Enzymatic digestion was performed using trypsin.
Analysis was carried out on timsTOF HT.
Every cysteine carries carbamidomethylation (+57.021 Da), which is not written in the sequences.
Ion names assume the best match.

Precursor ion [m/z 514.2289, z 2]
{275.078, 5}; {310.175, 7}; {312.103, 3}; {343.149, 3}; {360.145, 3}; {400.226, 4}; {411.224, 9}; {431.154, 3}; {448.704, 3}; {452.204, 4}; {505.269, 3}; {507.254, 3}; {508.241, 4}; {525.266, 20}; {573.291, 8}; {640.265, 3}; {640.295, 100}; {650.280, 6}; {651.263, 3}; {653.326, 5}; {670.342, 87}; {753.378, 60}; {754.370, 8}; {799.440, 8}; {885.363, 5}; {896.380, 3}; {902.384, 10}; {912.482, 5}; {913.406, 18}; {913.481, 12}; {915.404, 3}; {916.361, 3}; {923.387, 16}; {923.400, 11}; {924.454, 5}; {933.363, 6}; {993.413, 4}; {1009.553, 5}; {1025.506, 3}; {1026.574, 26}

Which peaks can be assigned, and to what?
310.175: y2 +YK, 411.224: y3 +T, 525.266: y4 +N, 640.295: y5 +D, 753.378: y6 +I, 913.406: y7 +C, 275.078: b2 +NC, 507.254: y4-H2O, 508.241: y4-NH3, 896.380: y7-NH3

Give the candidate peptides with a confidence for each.
* NCIDNTYK, 0.99